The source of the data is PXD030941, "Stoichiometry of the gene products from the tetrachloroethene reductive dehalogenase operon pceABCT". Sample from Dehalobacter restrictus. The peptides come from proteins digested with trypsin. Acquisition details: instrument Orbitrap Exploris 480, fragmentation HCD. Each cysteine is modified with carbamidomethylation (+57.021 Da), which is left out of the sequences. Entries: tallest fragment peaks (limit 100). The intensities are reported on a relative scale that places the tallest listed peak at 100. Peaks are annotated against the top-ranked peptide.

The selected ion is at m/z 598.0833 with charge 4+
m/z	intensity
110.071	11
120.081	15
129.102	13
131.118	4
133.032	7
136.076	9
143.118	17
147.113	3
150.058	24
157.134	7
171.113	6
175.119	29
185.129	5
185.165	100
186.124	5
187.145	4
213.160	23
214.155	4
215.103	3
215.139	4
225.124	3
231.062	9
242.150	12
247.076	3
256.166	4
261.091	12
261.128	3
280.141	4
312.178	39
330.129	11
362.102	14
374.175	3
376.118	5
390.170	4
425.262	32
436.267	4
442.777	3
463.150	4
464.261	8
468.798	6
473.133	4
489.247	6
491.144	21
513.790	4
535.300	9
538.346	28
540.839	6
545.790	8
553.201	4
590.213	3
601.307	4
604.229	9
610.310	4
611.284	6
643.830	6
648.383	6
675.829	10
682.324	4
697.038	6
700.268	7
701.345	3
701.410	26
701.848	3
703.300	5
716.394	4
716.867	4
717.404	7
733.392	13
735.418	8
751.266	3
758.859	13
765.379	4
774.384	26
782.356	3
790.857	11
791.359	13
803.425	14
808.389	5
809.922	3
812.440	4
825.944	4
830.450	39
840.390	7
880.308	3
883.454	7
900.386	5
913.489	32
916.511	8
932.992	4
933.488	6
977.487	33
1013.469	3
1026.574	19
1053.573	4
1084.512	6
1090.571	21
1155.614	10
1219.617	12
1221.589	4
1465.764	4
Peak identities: 175.119 y1+ +R | 716.394 y6+ | 803.425 y7+ +S | 916.511 y8+ +L | 1053.573 y9+ +H | 1465.764 y13+ | 733.392 y13++ | 825.944 y15++ +GK | 883.454 y16++ +D | 932.992 y17++ +V | 171.113 b2+ +GL | 143.118 a2+ | 110.071 imm H | 933.488 y17++ 13C
Potential peptides:
1. GLLQIVDGKPSVEHLSAEEVLR: 90%
Theoretical neutral mass: 2388.3013 Da
Mass error: +1.2 ppm
Intensity explained: 13%
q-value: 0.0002
Measured neutral mass: 2388.304 Da
Apparently also in the isolation window: IVDDMELM(+15.99)EYLIHR, 3+, precursor 598.29. Ions: 213.160 b2+ | 312.178 y2+ | 425.262 y3+ | 538.346 y4+ | 701.410 y5+ | 703.300 b6+ | 830.450 y6+ | 977.487 y7+ | 1090.571 y8+ | 1219.617 y9+